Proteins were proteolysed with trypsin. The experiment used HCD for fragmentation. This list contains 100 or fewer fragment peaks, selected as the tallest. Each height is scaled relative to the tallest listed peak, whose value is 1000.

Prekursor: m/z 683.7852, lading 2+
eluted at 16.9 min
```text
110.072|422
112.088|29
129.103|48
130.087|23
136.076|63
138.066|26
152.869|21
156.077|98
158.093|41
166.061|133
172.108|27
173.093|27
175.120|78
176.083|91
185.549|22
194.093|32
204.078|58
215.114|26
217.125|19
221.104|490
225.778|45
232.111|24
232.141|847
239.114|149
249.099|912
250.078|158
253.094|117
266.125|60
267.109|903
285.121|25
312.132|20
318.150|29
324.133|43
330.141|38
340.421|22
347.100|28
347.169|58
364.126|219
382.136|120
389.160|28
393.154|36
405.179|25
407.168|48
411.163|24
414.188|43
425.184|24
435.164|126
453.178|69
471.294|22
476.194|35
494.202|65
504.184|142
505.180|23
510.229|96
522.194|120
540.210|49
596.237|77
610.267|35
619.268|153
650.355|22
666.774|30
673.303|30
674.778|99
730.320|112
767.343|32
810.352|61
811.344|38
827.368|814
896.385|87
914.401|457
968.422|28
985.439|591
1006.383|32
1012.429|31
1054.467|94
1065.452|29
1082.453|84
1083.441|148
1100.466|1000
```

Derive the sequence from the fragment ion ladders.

Precursor m/z 683.7852 at 2+ works out to 1365.556 Da neutral mass.

Reading the y ions from the C-terminus, with water plus a proton (19.018) as the start:
y1 175.120: +156.102 = R
y2 232.141: +57.021 = G
y3 347.169: +115.028 = D
y4 510.229: +163.060 = Y
y5 673.303: +163.074 = Y
y6 730.320: +57.017 = G
y7 827.368: +97.048 = P
y8 914.401: +87.033 = S
y9 985.439: +71.038 = A
y10 1100.466: +115.027 = maybe D
From the final y ion to the whole peptide (MH+): 266.10 = maybe E + H; order not shown

b ladder from the N-terminus, baseline proton = 1.007:
b2 267.109: +266.102 = maybe E + H; order not shown
b3 382.136: +115.027 = maybe D
b4 453.178: +71.042 = A
b5 540.210: +87.032 = S

Together the steps give <266.102><115.027>ASPGYYDGR, with each open stretch written as its mass.

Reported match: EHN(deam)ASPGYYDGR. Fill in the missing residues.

The gap of 266.102 is EH, calculated 266.102.
The gap of 115.027 is N(deam), calculated 115.027.
Total: 1365.559 Da calculated, 1365.556 Da from the precursor.

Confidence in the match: 0.99
What each peak is: 110.072 is immonium H; 112.088 is immonium R-NH3; 136.076 is immonium Y; 158.093 is y1-NH3+; 175.120 is y1+; 215.114 is y2-NH3+; 232.141 is y2+; 239.114 is a2+; 249.099 is b2-H2O+; 253.094 is HN(deam) internal; 267.109 is b2+; 324.133 is HN(deam)A internal; 330.141 is y3-NH3+; 347.169 is y3+; 364.126 is b3-H2O+; 382.136 is b3+; 405.179 is y7-H2O++; 411.163 is HN(deam)AS internal; 414.188 is y7++; 435.164 is b4-H2O+; 453.178 is b4+; 510.229 is y4+; 522.194 is b5-H2O+; 540.210 is b5+; 596.237 is PGYYD internal; 610.267 is y11-H2O++; 619.268 is y11++; 673.303 is y5+; 674.778 is prec-H2O++; 730.320 is y6+; 810.352 is y7-NH3+; 827.368 is y7+; 896.385 is y8-H2O+; 914.401 is y8+; 968.422 is y9-NH3+; 985.439 is y9+; 1082.453 is y10-H2O+; 1083.441 is y10-NH3+; 1100.466 is y10+